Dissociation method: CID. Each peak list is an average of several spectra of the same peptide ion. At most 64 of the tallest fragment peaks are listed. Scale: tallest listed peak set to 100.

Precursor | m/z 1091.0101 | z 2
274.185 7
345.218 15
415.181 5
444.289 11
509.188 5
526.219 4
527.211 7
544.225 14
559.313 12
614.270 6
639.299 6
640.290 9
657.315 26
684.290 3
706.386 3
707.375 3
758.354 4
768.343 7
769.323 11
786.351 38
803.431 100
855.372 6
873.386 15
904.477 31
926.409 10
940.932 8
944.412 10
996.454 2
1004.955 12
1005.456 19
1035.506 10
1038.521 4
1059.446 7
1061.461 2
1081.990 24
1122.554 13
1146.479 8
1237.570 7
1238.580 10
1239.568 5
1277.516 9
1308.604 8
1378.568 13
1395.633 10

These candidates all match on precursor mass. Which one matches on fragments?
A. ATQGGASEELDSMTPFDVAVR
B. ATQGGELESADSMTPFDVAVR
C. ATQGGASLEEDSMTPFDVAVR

The answer is ATQGGELESADSMTPFDVAVR, option B.

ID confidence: 99%
Fragment assignments: 803.431 = y7, 786.351 = b8, 904.477 = y8, 657.315 = b7, 1081.990 = p-H2O^2, 1005.456 = y19^2+i, 873.386 = b9, 345.218 = y3, 544.225 = b6, 1122.554 = y10, 1378.568 = b14, 559.313 = y5, 1004.955 = y19^2, 444.289 = y4, 769.323 = b8-NH3, 926.409 = b10-H2O, 1238.580 = y11+i, 1395.633 = y13, 1035.506 = y9, 944.412 = b10, 1277.516 = b13, 640.290 = b7-NH3, 940.932 = y18^2, 1146.479 = b12, 1308.604 = y12, 1237.570 = y11, 1059.446 = b11, 527.211 = b6-NH3, 274.185 = y2, 768.343 = b8-H2O, 639.299 = b7-H2O, 855.372 = b9-H2O, 1239.568 = y11+2i, 415.181 = b5, 758.354 = a8, 526.219 = b6-H2O, 706.386 = y6, 996.454 = y19-NH3^2